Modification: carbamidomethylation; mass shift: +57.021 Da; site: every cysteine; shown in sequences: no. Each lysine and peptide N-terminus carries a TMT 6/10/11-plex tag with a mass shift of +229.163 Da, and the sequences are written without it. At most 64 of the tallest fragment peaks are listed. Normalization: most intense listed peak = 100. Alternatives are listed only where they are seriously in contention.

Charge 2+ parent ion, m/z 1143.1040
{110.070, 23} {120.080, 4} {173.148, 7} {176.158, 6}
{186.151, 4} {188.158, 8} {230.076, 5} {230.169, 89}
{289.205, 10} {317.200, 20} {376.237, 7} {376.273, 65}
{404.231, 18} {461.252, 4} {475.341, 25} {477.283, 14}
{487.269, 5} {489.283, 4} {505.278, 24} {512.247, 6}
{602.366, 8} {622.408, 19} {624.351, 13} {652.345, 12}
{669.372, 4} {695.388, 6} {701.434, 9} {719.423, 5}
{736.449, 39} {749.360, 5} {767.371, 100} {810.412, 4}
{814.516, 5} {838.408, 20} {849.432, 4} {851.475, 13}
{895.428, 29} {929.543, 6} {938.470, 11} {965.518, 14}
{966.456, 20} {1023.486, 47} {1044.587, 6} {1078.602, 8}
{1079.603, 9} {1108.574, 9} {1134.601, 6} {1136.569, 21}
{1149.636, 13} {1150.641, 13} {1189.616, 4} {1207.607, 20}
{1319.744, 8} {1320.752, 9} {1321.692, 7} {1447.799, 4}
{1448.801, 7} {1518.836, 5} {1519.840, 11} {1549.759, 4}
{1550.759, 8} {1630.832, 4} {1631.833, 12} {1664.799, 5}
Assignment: SSTFDAGAGIALNDNFVK [firm]
Modified residues: only the fixed ones
Elemental formula: C96[13C]8H163N23[15N]2O32
Theoretical neutral mass: 2284.2105 Da
Precursor error: -7.5 ppm
Matched intensity: 80%
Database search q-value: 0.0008
Precursor neutral mass: 2284.193 Da
Cleavage: one end was not made by the enzyme
Order taken from the database: none
Marked peaks: 120.08 (imm(F)); 230.08 (internal ND); 230.17 (intact tag); 289.21 (a1); 317.20 (b1); 376.24 (a2); 376.27 (y1); 404.23 (b2); 475.34 (y2); 477.28 (a3); 487.27 (b3-18); 505.28 (b3); 622.41 (y3); 624.35 (a4); 652.35 (b4); 719.42 (y4-17); 736.45 (y4); 749.36 (b5-18); 767.37 (b5); 810.41 (a6); 838.41 (b6); 851.48 (y5); 895.43 (b7); 965.52 (y6); 1023.49 (b9); 1078.60 (y7); 1079.60 (y7 iso1); 1108.57 (a10); 1136.57 (b10); 1149.64 (y8); 1150.64 (y8 iso1); 1207.61 (b11); 1319.74 (y10); 1320.75 (y10 iso1); 1447.80 (y12); 1448.80 (y12 iso1); 1518.84 (y13); 1549.76 (b14); 1550.76 (b14 iso1)

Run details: Digestion enzyme: trypsin. Method used for fragmentation: HCD.